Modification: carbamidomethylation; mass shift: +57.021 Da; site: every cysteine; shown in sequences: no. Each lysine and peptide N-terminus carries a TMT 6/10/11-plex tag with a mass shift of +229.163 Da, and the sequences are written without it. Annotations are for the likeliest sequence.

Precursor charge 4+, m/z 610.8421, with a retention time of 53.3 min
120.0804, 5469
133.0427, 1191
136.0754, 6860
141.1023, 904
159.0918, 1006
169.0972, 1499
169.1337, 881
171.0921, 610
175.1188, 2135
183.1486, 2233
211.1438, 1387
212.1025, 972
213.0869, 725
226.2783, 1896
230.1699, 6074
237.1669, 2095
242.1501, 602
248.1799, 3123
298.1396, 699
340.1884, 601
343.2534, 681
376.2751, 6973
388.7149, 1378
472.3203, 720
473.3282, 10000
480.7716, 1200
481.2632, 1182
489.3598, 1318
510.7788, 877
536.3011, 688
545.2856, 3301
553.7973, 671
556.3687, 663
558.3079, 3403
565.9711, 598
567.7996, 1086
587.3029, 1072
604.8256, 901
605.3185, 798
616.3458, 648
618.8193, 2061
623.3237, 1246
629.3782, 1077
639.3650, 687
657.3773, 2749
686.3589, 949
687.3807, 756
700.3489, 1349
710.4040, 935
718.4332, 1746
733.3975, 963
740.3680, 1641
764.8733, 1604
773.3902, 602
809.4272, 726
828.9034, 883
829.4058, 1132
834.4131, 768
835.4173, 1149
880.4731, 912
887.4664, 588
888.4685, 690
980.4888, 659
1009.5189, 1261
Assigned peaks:
120.0804	Imm-F
136.0754	Imm-Y
230.1699	whole tag
237.1669	y_2++
376.2751	y_1
473.3282	y_2
481.2632	b_6++
545.2856	b_7++
618.8193	b_8++
639.3650	b_3
700.3489	b_9++
710.4040	b_4
764.8733	b_10++
828.9034	b_11++
829.4058	b_11++ isotope
Best candidate: FYVAHNQFYEQVLVPK, probability 99%
PTMs: only the fixed ones
Theoretical neutral mass: 2439.3356 Da
Precursor error: +1.5 ppm
Intensity explained: 48%
From protein: Threonylcarbamoyladenosine tRNA methylthiotransferase (CDKAL1, Q5VV42)
Neutral mass: 2439.339 Da
Order taken from the database: F1-V3, H5-N6, V12-V14

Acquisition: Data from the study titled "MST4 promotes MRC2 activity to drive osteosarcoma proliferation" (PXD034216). Sample source (organism): Homo sapiens. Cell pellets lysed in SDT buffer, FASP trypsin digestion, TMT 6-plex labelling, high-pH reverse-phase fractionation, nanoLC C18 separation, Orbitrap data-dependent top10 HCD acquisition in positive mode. Sample details: strain: SaOS-2; material: osteosarcoma cells; tmt mix: MST4 overexpression and empty vector control, three replicates each. Proteins were proteolysed with trypsin. Run on Orbitrap Fusion, fragmented with HCD.